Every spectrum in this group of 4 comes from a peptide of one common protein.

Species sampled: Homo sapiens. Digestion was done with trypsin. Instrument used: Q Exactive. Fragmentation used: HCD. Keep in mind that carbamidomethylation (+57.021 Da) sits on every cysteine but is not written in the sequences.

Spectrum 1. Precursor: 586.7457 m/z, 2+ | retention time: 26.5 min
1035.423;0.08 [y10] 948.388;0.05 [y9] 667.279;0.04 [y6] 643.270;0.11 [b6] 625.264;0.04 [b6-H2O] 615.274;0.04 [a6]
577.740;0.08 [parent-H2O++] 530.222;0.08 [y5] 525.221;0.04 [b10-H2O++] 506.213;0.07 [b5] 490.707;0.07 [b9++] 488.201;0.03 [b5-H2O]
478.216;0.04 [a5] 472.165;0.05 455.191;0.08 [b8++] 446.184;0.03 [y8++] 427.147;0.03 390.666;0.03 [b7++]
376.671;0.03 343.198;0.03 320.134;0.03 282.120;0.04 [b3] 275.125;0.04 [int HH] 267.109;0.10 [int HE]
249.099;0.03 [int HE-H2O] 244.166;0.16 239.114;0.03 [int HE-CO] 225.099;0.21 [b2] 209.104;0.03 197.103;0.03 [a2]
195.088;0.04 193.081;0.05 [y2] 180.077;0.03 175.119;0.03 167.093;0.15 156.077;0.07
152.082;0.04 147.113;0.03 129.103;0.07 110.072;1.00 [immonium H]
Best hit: HSGSHHHEASS [99%]

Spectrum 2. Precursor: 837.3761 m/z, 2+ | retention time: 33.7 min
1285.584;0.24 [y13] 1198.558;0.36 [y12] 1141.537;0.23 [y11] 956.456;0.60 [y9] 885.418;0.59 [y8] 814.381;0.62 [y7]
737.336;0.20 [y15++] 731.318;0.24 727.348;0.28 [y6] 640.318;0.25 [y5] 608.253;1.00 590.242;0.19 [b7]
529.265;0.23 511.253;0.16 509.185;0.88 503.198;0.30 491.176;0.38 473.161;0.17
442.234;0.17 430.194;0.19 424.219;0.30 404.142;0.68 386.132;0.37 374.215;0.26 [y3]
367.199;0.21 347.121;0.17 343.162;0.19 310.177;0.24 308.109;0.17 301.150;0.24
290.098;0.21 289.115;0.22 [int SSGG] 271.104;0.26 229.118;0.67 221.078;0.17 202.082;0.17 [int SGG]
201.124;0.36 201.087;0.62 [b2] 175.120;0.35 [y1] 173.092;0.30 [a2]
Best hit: AETSSGGQAASSHEQAR [99%]

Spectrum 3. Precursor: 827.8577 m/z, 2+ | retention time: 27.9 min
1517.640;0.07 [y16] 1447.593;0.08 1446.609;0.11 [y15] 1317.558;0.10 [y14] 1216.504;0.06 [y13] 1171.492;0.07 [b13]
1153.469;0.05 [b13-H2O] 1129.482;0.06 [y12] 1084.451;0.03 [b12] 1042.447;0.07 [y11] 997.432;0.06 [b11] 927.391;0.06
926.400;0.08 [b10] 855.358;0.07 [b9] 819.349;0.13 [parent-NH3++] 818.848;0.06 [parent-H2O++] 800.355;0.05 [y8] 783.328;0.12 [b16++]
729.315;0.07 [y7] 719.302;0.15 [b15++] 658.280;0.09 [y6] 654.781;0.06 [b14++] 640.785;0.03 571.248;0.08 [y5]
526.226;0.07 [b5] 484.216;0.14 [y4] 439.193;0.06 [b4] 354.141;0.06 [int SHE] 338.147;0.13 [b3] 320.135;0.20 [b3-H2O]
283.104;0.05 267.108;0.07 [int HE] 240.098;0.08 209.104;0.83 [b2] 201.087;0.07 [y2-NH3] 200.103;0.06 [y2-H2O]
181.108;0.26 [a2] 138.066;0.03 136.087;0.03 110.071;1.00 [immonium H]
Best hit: HAETSSGGQAASSHEQA [99%]

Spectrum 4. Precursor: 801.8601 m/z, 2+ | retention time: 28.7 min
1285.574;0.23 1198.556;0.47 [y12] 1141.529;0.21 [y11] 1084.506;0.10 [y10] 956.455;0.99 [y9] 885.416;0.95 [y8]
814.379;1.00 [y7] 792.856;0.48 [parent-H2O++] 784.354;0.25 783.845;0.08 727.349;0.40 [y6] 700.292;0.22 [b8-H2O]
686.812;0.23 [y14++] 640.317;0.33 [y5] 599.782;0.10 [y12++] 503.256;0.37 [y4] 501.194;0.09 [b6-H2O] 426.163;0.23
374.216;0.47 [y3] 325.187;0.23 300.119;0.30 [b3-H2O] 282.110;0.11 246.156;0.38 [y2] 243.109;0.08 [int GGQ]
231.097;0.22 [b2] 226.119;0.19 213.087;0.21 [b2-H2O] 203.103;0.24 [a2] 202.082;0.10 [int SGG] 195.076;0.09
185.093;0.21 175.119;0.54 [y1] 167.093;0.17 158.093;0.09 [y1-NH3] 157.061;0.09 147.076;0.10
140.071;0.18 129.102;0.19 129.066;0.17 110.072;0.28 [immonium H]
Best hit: ETSSGGQAASSHEQAR [99%]

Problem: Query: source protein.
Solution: Filaggrin (FLG, P20930).